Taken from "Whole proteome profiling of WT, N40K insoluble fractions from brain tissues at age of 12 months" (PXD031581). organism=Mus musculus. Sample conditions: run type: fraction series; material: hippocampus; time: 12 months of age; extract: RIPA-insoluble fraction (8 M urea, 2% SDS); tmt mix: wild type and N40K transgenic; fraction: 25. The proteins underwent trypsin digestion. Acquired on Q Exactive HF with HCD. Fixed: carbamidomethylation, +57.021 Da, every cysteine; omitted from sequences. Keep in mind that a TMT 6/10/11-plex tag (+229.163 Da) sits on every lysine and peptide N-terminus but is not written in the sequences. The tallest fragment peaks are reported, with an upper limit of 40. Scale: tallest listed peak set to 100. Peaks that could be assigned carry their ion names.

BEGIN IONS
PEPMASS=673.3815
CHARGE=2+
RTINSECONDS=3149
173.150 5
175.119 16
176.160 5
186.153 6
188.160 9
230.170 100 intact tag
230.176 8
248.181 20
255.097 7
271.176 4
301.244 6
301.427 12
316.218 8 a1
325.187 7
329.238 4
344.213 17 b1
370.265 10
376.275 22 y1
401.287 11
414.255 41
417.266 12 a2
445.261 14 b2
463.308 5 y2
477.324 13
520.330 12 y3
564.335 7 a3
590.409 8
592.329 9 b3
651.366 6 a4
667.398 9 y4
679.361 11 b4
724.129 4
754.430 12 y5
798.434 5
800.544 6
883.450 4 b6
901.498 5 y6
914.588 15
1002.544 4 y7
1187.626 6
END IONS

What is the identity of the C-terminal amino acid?
That is lysine (K).

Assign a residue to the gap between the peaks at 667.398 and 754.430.
Subtraction gives 87.032, which matches the residue mass of serine (S) (87.032).

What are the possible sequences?
NTFSFGSK
Probability: 0.99
Lower-ranked matches: none

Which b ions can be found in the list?
b1, b2, b3, b4 and b6.

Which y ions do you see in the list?
y1, y2, y3, y4, y5, y6 and y7.

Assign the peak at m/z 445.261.
The m/z 445.261 peak is b2, meaning the first 2 residues (NT), charge 1+.

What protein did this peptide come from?
E3 SUMO-protein ligase RanBP2 (Ranbp2, Q9ERU9), residues 1095 to 1102.